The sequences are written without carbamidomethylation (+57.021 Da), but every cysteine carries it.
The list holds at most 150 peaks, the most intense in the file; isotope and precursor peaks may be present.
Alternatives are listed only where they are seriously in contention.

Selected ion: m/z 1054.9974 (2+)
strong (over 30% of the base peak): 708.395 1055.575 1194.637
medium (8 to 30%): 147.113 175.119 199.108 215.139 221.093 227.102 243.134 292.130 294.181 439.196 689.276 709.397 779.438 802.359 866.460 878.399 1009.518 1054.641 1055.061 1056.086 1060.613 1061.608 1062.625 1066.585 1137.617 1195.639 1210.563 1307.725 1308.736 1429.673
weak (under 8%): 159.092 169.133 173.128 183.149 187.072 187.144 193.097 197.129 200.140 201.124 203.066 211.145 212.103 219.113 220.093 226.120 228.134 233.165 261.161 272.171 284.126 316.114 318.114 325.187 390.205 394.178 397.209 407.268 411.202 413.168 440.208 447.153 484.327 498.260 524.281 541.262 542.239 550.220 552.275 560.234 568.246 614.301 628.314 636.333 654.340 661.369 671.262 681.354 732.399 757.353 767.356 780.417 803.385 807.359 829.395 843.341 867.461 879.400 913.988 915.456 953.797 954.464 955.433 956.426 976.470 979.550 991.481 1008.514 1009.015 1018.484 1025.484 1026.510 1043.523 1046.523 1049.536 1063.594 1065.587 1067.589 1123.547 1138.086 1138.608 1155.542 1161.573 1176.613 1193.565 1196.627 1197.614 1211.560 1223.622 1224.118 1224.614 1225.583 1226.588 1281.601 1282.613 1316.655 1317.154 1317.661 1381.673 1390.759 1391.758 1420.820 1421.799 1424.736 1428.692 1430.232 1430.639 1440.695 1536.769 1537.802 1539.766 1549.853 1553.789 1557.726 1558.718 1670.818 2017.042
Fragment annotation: y2 (220.093), y7 (732.399), y9 (976.470), y10 (1123.547), y11 (1210.563), y12 (1281.601), y13 (1428.692), y14 (1557.726), y15 (1670.818), b2 (221.093), b3 (292.130), b4 (439.196), b5 (552.275), y2-NH3 (203.066), y8-H2O (829.395), b13-H2O (1430.639), b14-H2O (1558.718), a2 (193.097), a4 (411.202), y11 isotope (1211.560), y12 isotope (1282.613)
Matches:
- GYAFIEFASFEDAKEALNS, 99%
Mods: none
Theoretical neutral mass: 2107.9739 Da
Precursor mass error: +3.0 ppm
Intensity explained: 13%
Cleavages seen: 11 of 18
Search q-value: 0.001
Protein: Nucleolin (NCL, P19338)
Protein positions: 524-542
Species: Homo sapiens
Measured neutral mass: 2107.980 Da
Peptide ends: one end was not made by the enzyme
Order taken from the database: G1-Y2, E11-D12, A13-L17, N18-S19

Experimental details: Biological source: Homo sapiens. The sample was digested using trypsin. Mass spectrometer Q Exactive HF, fragmentation HCD.